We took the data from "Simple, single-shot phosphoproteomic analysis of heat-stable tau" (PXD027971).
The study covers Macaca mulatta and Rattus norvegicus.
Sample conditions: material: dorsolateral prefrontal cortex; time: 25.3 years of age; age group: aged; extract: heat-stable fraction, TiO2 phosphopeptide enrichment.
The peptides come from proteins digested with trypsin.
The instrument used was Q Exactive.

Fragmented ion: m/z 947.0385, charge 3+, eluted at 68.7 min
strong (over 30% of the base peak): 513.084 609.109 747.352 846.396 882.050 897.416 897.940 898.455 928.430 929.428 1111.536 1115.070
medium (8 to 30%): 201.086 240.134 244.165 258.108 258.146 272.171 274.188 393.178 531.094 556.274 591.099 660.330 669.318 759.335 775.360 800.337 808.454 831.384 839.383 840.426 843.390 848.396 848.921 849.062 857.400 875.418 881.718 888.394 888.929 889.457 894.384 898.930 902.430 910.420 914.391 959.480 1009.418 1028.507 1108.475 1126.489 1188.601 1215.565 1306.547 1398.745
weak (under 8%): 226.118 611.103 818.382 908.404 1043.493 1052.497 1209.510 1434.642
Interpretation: AEGYEKTDDVS(ph)EKT(ph)S(ph)LADQEEVR
Chance of being right: 0.95
Modifications: phosphorylation on S11, phosphorylation on T14 and phosphorylation on S15 | Formula: C107H174N29O55P3 | Matched intensity: 20% | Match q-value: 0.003 | Precursor neutral mass: 2838.094 Da | Order taken from the database: A1-E2, Y4-D8, S11-T14, Q19-E21, V22-R23
Peak identities: b(2)+ (201.09), b(3)+ (258.11), y(2)+ (274.19), y(5)+ (660.33), y(11)-H3PO4++ (669.32), y(6)+ (775.36), y(7)+ (846.40), b(8)+ (894.38), precursor-H3PO4+++ (914.39), y(8)+ (959.48), b(9)+ (1009.42), y(9)-H3PO4+ (1028.51), b(10)+ (1108.48), y(9)+ (1126.49), y(10)-H3PO4+ (1209.51), b(12)-H3PO4+ (1306.55), b(13)-H3PO4+ (1434.64)